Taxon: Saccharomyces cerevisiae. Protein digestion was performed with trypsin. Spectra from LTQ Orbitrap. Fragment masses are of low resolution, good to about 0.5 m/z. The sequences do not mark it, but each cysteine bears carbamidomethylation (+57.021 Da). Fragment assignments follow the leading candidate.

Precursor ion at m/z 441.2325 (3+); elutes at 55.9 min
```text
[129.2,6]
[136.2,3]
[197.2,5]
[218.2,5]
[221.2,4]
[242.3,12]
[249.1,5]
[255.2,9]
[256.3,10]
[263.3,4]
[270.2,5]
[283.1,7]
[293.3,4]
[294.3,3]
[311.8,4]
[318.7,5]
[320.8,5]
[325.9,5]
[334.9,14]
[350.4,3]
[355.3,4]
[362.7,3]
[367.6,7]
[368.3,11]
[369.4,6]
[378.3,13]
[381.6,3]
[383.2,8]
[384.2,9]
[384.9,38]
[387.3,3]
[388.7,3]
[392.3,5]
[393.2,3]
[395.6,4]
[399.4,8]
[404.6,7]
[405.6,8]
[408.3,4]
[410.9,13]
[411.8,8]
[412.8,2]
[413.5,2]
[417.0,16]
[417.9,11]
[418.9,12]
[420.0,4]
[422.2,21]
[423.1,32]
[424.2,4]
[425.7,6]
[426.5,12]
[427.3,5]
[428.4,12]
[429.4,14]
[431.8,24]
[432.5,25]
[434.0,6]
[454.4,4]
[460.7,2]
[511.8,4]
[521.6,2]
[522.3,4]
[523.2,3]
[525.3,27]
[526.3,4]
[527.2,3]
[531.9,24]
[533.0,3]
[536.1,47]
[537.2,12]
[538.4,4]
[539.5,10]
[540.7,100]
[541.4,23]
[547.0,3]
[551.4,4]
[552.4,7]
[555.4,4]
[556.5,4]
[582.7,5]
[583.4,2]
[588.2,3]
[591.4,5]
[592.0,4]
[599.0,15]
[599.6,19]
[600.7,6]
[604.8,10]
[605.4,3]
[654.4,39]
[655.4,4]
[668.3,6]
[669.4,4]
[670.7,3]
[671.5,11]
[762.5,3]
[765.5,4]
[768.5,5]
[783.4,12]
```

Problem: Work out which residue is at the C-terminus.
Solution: It is lysine (K).

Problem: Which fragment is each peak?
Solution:
m/z 218.2: y2 +AK
m/z 378.3: y3 +C
m/z 525.3: y4 +F
m/z 654.4: y5 +E
m/z 783.4: y6 +E
m/z 540.7: y9²⁺ +PSI
m/z 604.8: y10²⁺ +K
m/z 242.3: b2 +LK
m/z 539.5: b5 +PSI
m/z 334.9: b6²⁺ +E
m/z 526.3: y4 13C
m/z 655.4: y5 13C

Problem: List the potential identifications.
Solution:
#1 LKPSIEEFCAK	almost certain